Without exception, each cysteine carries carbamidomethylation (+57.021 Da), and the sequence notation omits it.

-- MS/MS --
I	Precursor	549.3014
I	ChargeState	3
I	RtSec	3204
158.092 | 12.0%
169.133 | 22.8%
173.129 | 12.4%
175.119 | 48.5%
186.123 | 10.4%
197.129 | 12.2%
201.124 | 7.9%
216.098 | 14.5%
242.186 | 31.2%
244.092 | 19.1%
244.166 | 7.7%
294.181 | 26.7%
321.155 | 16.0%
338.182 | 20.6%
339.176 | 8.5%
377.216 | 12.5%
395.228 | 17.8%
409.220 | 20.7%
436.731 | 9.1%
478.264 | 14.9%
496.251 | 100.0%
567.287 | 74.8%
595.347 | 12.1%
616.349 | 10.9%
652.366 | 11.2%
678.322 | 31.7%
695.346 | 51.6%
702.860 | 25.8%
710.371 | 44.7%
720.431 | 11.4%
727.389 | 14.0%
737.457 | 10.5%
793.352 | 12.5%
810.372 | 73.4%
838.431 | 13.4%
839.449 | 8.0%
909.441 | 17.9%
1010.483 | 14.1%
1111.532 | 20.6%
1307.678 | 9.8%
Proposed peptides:
1) LKPPVTTVDQASAYR, 99%
Mods: none
Theoretical neutral mass: 1644.8835 Da
Error: -0.7 ppm
Matched intensity: 83%
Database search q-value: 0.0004
Protein: Dihydroorotase (pyrC, Q1LRD4)
Location: 43-57
Measured neutral mass: 1644.882 Da
Assigned peaks:
- 158.092: y1-NH3+
- 169.133: PV-CO internal
- 173.129: VT-CO internal
- 175.119: y1+
- 197.129: PV internal
- 201.124: VT internal
- 216.098: DQ-CO internal
- 242.186: b2+
- 244.092: DQ internal
- 294.181: PPV internal
- 321.155: y2-NH3+
- 338.182: y2+
- 339.176: y6-H2O++
- 395.228: PPVT internal
- 409.220: y3+
- 496.251: y4+
- 567.287: y5+
- 595.347: PPVTTV internal
- 678.322: y6-NH3+
- 695.346: y6+
- 702.860: y13++
- 720.431: b7-NH3+
- 727.389: b14-H2O++
- 737.457: b7+
- 793.352: y7-NH3+
- 810.372: y7+
- 909.441: y8+
- 1010.483: y9+
- 1111.532: y10+

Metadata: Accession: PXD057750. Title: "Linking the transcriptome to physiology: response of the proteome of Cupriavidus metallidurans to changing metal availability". Species of origin: Cupriavidus metallidurans CH34. Sample conditions: medium: Tris-buffered mineral salt medium with sodium gluconate. Digestion: trypsin. The instrument in this experiment was Orbitrap Exploris 480; ions were fragmented by HCD.